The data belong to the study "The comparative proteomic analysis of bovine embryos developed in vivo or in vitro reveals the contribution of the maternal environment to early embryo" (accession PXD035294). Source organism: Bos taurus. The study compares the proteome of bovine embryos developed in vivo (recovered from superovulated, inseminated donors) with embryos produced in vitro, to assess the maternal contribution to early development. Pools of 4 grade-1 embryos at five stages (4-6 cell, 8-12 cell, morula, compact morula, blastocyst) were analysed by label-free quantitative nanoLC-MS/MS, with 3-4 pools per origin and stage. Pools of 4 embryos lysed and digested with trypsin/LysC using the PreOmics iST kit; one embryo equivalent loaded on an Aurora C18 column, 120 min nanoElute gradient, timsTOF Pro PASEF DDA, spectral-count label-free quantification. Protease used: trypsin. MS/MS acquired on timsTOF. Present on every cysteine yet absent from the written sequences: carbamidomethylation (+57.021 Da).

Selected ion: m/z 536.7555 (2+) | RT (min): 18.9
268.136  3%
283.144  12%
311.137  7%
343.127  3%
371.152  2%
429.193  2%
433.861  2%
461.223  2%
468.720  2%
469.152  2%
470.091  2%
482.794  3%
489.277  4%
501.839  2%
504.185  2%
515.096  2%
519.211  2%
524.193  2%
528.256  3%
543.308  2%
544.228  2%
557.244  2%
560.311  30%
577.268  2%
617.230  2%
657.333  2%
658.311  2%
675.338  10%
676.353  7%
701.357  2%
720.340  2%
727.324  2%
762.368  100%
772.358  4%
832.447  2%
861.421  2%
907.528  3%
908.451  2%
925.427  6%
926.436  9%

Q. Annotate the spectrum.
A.
  762.37 y7
  560.31 y5
  283.14 a2
  675.34 y6
  311.14 b2
  925.43 y8
  489.28 y4
  658.31 y6-NH3
  657.33 y6-H2O

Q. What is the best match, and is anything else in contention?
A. FYSDASVQR
Estimated confidence: 99%

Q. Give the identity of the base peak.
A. At m/z 762.368 the ion is y7, which denotes the last 7 residues (SDASVQR), charge 1+.